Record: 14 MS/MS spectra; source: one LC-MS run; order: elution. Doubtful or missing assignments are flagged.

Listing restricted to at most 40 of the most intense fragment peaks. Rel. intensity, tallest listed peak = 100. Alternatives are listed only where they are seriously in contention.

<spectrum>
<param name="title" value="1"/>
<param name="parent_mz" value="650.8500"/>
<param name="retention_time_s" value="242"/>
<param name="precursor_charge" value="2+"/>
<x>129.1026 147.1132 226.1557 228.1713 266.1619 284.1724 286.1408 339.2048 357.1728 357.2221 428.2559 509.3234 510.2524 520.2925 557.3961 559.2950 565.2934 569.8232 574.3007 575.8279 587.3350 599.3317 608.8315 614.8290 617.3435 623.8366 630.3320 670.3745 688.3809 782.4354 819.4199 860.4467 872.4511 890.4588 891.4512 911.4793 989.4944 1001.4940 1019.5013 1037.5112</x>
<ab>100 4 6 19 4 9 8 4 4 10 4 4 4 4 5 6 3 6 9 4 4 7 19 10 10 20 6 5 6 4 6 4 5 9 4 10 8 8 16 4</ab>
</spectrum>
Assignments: y1-H2O 129.1026; y1 147.1132; b2 228.1713; y2-H2O 266.1619; y2 284.1724; b3-H2O 339.2048; b4 428.2559; b5 559.2950; b6 630.3320
Sequence: VKEAMAPK[Hex]HK (prob. 30%); something unlisted (prob. 70%)

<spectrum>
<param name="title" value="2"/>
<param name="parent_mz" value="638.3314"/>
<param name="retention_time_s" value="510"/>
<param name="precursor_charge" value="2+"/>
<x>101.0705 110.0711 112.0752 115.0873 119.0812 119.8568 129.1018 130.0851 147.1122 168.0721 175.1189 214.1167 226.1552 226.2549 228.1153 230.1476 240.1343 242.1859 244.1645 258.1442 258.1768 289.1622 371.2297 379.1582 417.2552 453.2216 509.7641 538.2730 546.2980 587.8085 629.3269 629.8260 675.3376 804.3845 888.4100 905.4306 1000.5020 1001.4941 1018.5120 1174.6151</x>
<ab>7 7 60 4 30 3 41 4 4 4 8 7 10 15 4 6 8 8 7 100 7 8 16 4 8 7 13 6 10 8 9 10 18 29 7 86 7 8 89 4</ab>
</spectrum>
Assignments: y1 175.1189; a2 230.1476; b2-H2O 240.1343; b2 258.1442; y2 289.1622; b3 371.2297; y3 417.2552; y7++ 453.2216; y8++ 509.7641; y4 546.2980; y9++ 587.8085; parent-H2O++ 629.3269; parent-NH3++ 629.8260; y5 675.3376; y6 804.3845; y7-NH3 888.4100; y7 905.4306; y8-H2O 1000.5020; y8-NH3 1001.4941; y8 1018.5120; y9 1174.6151
Sequence: TK[Formyl]LTEEEKNR (prob. 90%)
PTMs: formylation on K2 | Chemical formula: C52H90N16O21 | Monoisotopic mass: 1274.6466 Da | Intensity explained: 66% | Source protein: Alpha-S2-casein (CSN1S2, P02663) | Organism: Bos taurus

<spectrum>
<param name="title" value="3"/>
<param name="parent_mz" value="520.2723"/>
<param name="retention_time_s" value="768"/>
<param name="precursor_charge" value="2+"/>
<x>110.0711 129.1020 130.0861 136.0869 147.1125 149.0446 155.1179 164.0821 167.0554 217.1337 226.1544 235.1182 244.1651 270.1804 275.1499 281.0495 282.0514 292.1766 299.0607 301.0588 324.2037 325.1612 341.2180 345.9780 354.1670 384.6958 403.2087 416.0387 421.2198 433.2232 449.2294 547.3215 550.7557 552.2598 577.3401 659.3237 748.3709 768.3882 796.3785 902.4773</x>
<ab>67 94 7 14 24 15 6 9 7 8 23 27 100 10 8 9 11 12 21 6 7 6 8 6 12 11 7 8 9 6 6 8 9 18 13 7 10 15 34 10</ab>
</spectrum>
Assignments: Imm-H 110.0711; y1-H2O 129.1020; y1-NH3 130.0861; a1 136.0869; y1 147.1125; b1 164.0821; y2-H2O 226.1544; y2 244.1651; b2-NH3 275.1499; b2 292.1766; b5++ 325.1612; b3-H2O 403.2087; b3 421.2198; b4 552.2598; y6 748.3709; a6 768.3882; b6 796.3785
Sequence: [Delta:H(2)C(2)]-HKEMPFPK (prob. 80%); something unlisted (prob. 20%)

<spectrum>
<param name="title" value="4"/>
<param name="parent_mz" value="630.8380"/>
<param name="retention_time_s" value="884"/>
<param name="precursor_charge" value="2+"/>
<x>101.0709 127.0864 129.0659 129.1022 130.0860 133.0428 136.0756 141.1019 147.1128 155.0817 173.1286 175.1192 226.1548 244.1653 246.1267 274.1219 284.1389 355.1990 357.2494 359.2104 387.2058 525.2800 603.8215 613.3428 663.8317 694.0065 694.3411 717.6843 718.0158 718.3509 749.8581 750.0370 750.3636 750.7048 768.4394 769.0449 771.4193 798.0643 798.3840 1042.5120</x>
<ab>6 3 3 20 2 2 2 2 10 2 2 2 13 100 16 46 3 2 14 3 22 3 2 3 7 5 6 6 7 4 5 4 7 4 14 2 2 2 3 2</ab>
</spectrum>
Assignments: Imm-Q 101.0709; y1-H2O 129.1022; y1-NH3 130.0860; y1 147.1128; y2-H2O 226.1548; y2 244.1653; y3-NH3 355.1990; int PWIQ 525.2800; y6 768.4394
Sequence: AMK[Hex]PWIQPK (prob. 40%); something unlisted (prob. 60%)

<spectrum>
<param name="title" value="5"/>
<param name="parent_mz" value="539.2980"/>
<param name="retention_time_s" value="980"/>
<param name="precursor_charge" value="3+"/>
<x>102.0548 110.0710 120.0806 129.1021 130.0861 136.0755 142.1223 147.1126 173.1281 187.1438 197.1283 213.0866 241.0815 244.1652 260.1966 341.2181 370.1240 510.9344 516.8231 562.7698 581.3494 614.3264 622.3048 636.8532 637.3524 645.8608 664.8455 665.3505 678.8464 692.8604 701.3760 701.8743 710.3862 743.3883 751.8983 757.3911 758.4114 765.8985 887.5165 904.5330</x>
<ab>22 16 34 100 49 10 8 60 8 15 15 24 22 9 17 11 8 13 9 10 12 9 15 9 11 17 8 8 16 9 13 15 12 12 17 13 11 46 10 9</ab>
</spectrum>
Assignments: Imm-E 102.0548; Imm-F 120.0806; y1-H2O 129.1021; y1-NH3 130.0861; y1 147.1126; b2 197.1283; int T[Dehydrated]E 213.0866; y2 260.1966; y8++ 516.8231; y9++ 581.3494; y10-H2O++ 636.8532; y10-NH3++ 637.3524; y10++ 645.8608; b11++ 678.8464; y11-H2O++ 701.3760; y11-NH3++ 701.8743; y11++ 710.3862; y12-NH3++ 743.3883; y12++ 751.8983; y7-NH3 887.5165; y7 904.5330
Sequence: LT[Dehydrated]EEEKNRLNFLK (prob. 50%); LTE[Dehydrated]EEKNRLNFLK (prob. 25%); LTEE[Dehydrated]EKNRLNFLK (prob. 10%); something unlisted (prob. 15%)
Source protein: Alpha-S2-casein (CSN1S2, P02663) | Organism: Bos taurus

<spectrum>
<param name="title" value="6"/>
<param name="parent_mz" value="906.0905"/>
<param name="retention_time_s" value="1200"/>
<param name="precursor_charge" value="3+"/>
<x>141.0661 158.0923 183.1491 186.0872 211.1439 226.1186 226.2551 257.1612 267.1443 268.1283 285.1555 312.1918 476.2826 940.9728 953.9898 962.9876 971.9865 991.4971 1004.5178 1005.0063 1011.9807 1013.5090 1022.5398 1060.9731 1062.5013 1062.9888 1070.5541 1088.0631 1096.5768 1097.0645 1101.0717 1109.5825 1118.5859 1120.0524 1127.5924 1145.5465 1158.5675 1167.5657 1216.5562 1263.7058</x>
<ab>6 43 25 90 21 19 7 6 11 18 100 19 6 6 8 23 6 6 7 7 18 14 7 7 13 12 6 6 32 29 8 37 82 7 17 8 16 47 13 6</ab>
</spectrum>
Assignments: a2 158.0923; int PI-CO 183.1491; b2 186.0872; int PI 211.1439; a3 257.1612; b3-H2O 267.1443; b3-NH3 268.1283; b3 285.1555; int PIT 312.1918; y4 476.2826; y17-H3PO4++ 1011.9807; y17++ 1060.9731; y18-H3PO4++ 1062.5013; y20-H3PO4++ 1167.5657; y20++ 1216.5562
Sequence: NAVPITPTLNREQLS[Phospho]TS[Phospho]EENSKK (prob. 20%); NAVPITPTLNREQLS[Phospho]T[Phospho]SEENSKK (prob. 10%); NAVPITPTLNREQLST[Phospho]S[Phospho]EENSKK (prob. 5%); NAVPITPT[Phospho]LNREQLS[Phospho]TSEENSKK (prob. 5%); something unlisted (prob. 60%)

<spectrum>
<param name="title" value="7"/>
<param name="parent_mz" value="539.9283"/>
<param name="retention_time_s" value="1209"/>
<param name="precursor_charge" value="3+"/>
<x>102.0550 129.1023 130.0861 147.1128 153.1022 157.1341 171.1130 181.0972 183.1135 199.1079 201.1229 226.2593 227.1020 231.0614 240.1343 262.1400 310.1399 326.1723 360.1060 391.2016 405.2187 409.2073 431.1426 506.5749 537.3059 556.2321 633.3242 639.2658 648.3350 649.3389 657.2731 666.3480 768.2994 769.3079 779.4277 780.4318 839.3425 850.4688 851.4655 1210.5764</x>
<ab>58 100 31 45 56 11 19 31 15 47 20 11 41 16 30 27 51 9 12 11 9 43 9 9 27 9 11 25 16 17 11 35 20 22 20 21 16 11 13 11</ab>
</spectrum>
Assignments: Imm-E 102.0550; y1-H2O 129.1023; y1-NH3 130.0861; y1 147.1128; a2 171.1130; b2-H2O 181.0972; b2 199.1079; int PE 227.1020; int DD 231.0614; y2 262.1400; b3-H2O 310.1399; int PEV 326.1723; y3-H2O 391.2016; y3 409.2073; y4 537.3059; b6-H2O 639.2658; y5-H2O 648.3350; b6 657.2731; y5 666.3480; b7 768.2994; y6 779.4277; b8 839.3425; y7 850.4688
Sequence: TPEVDDE[Dehydrated]ALEKFDK (prob. 40%); TPE[Dehydrated]VDDEALEKFDK (prob. 20%); TPEVD[Dehydrated]DEALEKFDK (prob. 10%); TPEVDD[Dehydrated]EALEKFDK (prob. 10%); something unlisted (prob. 20%)

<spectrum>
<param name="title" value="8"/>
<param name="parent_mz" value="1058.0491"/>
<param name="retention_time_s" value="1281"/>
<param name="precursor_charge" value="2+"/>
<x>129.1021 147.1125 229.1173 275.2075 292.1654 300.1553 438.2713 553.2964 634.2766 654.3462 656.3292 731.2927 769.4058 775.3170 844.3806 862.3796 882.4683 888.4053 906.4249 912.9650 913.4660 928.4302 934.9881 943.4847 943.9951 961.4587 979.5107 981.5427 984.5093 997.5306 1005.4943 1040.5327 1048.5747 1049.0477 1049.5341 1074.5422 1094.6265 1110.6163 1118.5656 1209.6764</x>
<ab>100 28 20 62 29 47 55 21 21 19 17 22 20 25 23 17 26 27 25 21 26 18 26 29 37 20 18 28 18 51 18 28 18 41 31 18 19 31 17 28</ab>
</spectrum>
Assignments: y1-H2O 129.1021; y1 147.1125; b2 229.1173; y2 275.2075; int YK 292.1654; b3 300.1553; y3 438.2713; y4 553.2964; y5 654.3462; b6 656.3292; y6-H2O 775.3170; y7-H2O 888.4053; y16-H2O++ 934.9881; y16++ 943.9951; b9-H2O 979.5107; b9 997.5306; parent-H2O++ 1049.0477; parent-NH3++ 1049.5341; b10 1110.6163; y9 1118.5656; b11 1209.6764
Sequence: IDALNENKVLVLDTDYKK plus an aluminium ion in place of three protons (+23.958 Da), site not determined (prob. 90%)
Source protein: Beta-lactoglobulin (LGB, P02754) | Organism: Bos taurus

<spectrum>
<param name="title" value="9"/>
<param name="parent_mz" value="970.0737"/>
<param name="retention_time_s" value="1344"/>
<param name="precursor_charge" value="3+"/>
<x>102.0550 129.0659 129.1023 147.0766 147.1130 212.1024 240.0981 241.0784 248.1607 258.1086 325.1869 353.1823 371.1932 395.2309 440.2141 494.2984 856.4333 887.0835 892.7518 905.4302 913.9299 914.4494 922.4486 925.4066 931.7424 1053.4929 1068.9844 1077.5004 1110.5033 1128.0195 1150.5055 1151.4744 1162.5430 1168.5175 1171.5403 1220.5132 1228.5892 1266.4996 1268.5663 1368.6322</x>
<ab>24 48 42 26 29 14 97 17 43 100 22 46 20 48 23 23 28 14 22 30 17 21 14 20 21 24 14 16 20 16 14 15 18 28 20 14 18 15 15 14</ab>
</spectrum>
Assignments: a1 102.0550; y1-H2O 129.1023; y1 147.1130; b2-H2O 240.0981; y2 248.1607; b2 258.1086; b3-H2O 353.1823; b3 371.1932; y3 395.2309; b4-H2O 440.2141; y4 494.2984; y15-H3PO4++ 856.4333; y15++ 905.4302; y8-H3PO4 922.4486; y9-H3PO4 1053.4929; y9 1151.4744; y10-H3PO4 1168.5175; y10 1266.4996; y12-H3PO4 1368.6322
Sequence: EQLST[Phospho]SEEN[Deamidated]SKKTVDMES[Phospho]TEVFTK (prob. 85%); something unlisted (prob. 15%)
PTMs: phosphorylation on T5, deamidation on N9 and phosphorylation on S18 | Chemical formula: C114H188N28O54P2S | Monoisotopic mass: 2907.2022 Da | Intensity explained: 62% | Source protein: Alpha-S2-casein (CSN1S2, P02663) | Organism: Bos taurus

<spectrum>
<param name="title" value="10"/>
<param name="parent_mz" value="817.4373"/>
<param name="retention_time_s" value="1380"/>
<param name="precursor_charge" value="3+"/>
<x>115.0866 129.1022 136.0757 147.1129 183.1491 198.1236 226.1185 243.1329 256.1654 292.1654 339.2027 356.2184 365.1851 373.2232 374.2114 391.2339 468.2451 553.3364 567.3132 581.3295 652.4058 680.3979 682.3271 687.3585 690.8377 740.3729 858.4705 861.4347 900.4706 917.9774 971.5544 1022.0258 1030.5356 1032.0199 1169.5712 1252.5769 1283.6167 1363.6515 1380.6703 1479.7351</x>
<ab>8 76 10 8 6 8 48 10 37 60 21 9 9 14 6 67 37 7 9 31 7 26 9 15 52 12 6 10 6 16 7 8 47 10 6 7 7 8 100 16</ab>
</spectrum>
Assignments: y1-H2O 129.1022; Imm-Y 136.0757; y1 147.1129; int PQ-CO 198.1236; int PQ 226.1185; int LE 243.1329; b2 292.1654; int PQL 339.2027; int LEI 356.2184; y3 365.1851; b3-H2O 373.2232; b3-NH3 374.2114; b3 391.2339; int PQLE 468.2451; int PQLEI 581.3295; int PQLEIV 680.3979; y12-NH3++ 682.3271; y18+++ 687.3585; y12++ 690.8377; y13++ 740.3729; b7 858.4705; y15++ 861.4347; y7 900.4706; y16++ 917.9774; b8 971.5544; y18-NH3++ 1022.0258; y18++ 1030.5356; y10 1169.5712; y11 1283.6167; y12-NH3 1363.6515; y12 1380.6703; y13 1479.7351
Sequence: YKVPQLEIVPNS[Dehydrated]AEERLHSMK (prob. 45%); YKVPQLEIVPNSAE[Dehydrated]ERLHSMK (prob. 35%); YKVPQLEIVPNSAEE[Dehydrated]RLHSMK (prob. 5%); something unlisted (prob. 15%)
Source protein: Alpha-S1-casein (CSN1S1, P02662) | Organism: Bos taurus

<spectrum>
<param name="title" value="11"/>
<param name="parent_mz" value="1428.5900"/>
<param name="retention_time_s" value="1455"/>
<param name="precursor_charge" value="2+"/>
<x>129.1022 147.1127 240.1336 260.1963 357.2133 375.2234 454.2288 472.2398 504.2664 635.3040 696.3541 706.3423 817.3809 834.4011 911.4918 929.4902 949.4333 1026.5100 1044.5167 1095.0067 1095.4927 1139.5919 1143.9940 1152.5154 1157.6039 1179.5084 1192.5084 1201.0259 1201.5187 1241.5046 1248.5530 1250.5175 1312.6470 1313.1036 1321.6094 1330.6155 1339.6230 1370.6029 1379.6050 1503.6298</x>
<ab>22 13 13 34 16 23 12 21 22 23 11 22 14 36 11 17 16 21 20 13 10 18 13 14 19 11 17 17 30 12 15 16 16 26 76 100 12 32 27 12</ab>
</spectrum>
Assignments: y1-H2O 129.1022; y1 147.1127; b2-H2O 240.1336; y2 260.1963; b3 357.2133; y3 375.2234; b4-H2O 454.2288; b4 472.2398; y4 504.2664; y5 635.3040; b6-H2O 696.3541; y6 706.3423; y7-NH3 817.3809; y7 834.4011; y8 949.4333; b9-H3PO4 1026.5100; b10-H3PO4 1139.5919; y20-H3PO4++ 1143.9940; y10 1179.5084; parent-H3PO4++ 1379.6050
Sequence: EKVN[Deamidated]ELS[Phospho]KDIGSES[Phospho]TEDQAMEDIK (prob. 90%)
PTMs: deamidation on N4, phosphorylation on S7 and phosphorylation on S14 | Chemical formula: C110H184N28O54P2S | Monoisotopic mass: 2855.1709 Da | Intensity explained: 44% | Source protein: Alpha-S1-casein (CSN1S1, P02662) | Organism: Bos taurus

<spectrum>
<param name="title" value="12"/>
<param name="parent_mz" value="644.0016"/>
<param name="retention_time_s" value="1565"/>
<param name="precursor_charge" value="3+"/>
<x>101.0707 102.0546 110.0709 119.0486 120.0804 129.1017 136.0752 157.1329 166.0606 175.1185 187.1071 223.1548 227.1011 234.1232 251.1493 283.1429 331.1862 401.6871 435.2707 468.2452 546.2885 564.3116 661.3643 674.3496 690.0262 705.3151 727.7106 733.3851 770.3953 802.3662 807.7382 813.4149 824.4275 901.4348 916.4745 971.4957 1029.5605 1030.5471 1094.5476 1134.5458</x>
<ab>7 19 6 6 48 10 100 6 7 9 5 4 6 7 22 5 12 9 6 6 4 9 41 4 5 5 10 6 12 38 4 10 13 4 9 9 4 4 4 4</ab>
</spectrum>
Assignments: Imm-Q 101.0707; Imm-E 102.0546; Imm-Y 136.0752; y1 175.1185; y7++ 401.6871; int PQLE 468.2452; b4 546.2885; b11-H2O++ 661.3643; b5 674.3496; y6 705.3151; y7 802.3662; y8 901.4348; b7 916.4745; b8 1029.5605
Sequence: YK[Carboxymethyl]VPQLEIVPNSAEER (prob. 35%); something unlisted (prob. 65%)

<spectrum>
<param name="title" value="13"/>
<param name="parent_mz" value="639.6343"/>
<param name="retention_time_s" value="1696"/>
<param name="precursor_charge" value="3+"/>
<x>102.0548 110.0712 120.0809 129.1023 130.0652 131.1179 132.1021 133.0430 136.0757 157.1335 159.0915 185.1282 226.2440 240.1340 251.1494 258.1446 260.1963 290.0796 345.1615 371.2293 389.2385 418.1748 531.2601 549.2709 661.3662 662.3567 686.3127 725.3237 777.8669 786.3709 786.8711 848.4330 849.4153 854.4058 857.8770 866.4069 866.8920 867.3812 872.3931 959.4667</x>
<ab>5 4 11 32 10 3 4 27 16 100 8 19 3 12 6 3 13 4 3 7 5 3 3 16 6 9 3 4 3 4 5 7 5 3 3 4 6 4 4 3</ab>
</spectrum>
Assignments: Imm-E 102.0548; y1 132.1021; Imm-C(cam) 133.0430; a2 157.1335; Imm-W 159.0915; b2 185.1282; int EK-H2O 240.1340; int EK 258.1446; y2 260.1963; int C[Carbamidomethyl]E 290.0796; b3 345.1615; y3-H2O 371.2293; y3 389.2385; int C[Carbamidomethyl]EK 418.1748; y4-H2O 531.2601; y4 549.2709; y5 662.3567; y12-H2O++ 777.8669; y12++ 786.8711; y6 848.4330; y13-H2O++ 857.8770; y13++ 866.8920; y7-NH3 959.4667
Sequence: ALC[Carbamidomethyl]SEKLDQWLC[Carbamidomethyl]EKL + an aluminium ion in place of three protons (+23.958 Da) (site open) (prob. 90%)
Source protein: Alpha-lactalbumin (LALBA, P00711) | Organism: Bos taurus

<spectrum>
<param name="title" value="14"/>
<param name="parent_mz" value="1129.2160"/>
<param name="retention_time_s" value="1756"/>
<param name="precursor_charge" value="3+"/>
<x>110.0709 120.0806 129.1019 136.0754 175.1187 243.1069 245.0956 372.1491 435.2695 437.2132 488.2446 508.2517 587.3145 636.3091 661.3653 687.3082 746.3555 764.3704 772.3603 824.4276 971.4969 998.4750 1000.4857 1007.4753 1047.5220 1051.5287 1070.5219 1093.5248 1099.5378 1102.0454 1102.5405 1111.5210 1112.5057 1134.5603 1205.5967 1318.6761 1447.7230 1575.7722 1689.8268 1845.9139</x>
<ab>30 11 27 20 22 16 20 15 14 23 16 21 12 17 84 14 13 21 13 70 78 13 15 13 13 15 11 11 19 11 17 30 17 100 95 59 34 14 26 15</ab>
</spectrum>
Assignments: Imm-H 110.0709; Imm-F 120.0806; Imm-Y 136.0754; y1 175.1187; int NQ 243.1069; int PM[Oxidation] 245.0956; int NQE 372.1491; y3 435.2695; b4 437.2132; b5 508.2517; b6 636.3091; y5 661.3653; b7-H2O 746.3555; b7 764.3704; y6 824.4276; y7 971.4969; y18-NH3++ 1093.5248; y18++ 1102.0454; y18++ M+1 1102.5405; y8 1134.5603; y9 1205.5967; y10 1318.6761; y11 1447.7230; y12 1575.7722; y13 1689.8268; y15 1845.9139
Sequence: EGIHAQQK[Hex]EPM[Oxidation]IGVNQELAYFYPELFR (prob. 60%); EGIHAQQK[Hex]EP[Oxidation]MIGVNQELAYFYPELFR (prob. 30%)
Source protein: Alpha-S1-casein (CSN1S1, P02662) | Organism: Bos taurus

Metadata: Species: Homo sapiens. Metaproteomes of ancient human teeth from historic sites were characterised by shotgun proteomics to identify human and microbial proteins and their origins. Several teeth were each analysed as multiple sub-samples, using an iterative database search strategy. Conditions of this sample: material: ancient tooth. The peptides come from proteins digested with trypsin. Data were collected on Orbitrap Exploris 480.